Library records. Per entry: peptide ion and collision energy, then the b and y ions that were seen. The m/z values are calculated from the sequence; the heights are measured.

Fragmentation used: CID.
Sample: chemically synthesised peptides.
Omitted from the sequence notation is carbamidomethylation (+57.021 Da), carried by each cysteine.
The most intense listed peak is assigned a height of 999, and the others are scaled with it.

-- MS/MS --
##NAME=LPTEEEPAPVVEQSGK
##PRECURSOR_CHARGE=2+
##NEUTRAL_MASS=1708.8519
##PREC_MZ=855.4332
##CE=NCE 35
      m/z intensité attribution
  291.166        20        y3
  419.225        30        y4
  441.234        30        b4
  457.751        50      y9^2
  548.267        80        y5
  570.277        70        b5
  647.336        90        y6
  699.320       250        b6
  746.404        10        y7
  796.372        20        b7
  798.891       160     y15^2
  843.457       230        y8
  867.409        50        b8
  914.494        50        y9
 1011.547       999       y10
 1063.531        40       b10
 1140.589       180       y11
 1162.599        50       b11
 1269.632       100       y12
 1291.642        30       b12
 1398.675        40       y13
 1419.700        20       b13
 1499.722        60       y14

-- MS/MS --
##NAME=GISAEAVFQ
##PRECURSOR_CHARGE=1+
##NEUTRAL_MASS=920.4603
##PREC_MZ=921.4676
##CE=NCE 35
      m/z intensité attribution
  294.145        10        y2
  393.213        20        y3
  458.225        80        b5
  464.250        60        y4
  529.262       150        b6
  593.293        60        y5
  628.330       999        b7
  664.330        50        y6
  751.362       100        y7
  775.398       959        b8
  864.446        10        y8

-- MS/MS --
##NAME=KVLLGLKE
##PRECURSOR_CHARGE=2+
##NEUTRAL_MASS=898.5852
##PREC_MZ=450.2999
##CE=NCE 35
      m/z intensité attribution
  148.060       190        y1
  227.673        20      b4^2
  228.171       110        b2
  276.155       290        y2
  336.718        10      y6^2
  341.255       150        b3
  376.773        90      b7^2
  386.252       100      y7^2
  389.239        70        y3
  454.339        80        b4
  511.360        60        b5
  559.345       420        y5
  624.444       699        b6
  672.429       999        y6
  752.539       400        b7
  771.497       719        y7

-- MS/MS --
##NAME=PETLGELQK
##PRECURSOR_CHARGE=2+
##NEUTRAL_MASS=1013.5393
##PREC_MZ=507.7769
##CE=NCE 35
      m/z intensité attribution
  227.103       292        b2
  328.150       134        b3
  388.255        97        y3
  394.729        12      y7^2
  441.234        73        b4
  498.256        49        b5
  517.298        37        y4
  574.320       378        y5
  627.298        73        b6
  687.404       183        y6
  740.383        37        b7
  788.451       999        y7
  868.441        85        b8
  917.494       134        y8